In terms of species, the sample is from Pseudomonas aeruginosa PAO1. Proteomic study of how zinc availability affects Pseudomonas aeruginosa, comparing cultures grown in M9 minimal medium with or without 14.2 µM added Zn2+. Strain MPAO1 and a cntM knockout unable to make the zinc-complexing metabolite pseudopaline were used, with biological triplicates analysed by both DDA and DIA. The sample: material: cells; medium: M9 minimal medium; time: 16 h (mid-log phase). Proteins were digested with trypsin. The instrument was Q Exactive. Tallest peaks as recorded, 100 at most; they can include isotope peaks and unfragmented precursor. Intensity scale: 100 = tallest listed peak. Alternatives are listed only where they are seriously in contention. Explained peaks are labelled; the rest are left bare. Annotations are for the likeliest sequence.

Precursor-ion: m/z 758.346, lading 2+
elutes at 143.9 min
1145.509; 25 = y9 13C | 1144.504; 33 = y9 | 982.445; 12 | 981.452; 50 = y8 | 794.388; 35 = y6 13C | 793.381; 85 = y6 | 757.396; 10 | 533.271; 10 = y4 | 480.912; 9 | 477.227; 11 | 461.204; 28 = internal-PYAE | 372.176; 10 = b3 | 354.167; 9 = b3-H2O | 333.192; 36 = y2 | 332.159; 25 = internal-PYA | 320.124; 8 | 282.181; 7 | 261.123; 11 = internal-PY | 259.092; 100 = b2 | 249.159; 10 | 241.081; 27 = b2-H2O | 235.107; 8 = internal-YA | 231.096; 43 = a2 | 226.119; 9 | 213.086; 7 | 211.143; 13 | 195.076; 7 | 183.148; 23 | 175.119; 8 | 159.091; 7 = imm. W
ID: EEIYGMPYAEWK
Conf.: 99%
Modified residues: none
Elemental formula: C71H98N14O21S
Explained intensity: 80%
Cleavages seen: 6 of 11
Protein's organism: Pseudomonas aeruginosa
Order not shown by the fragments: G5-M6, P7-Y8, A9-E10, W11-K12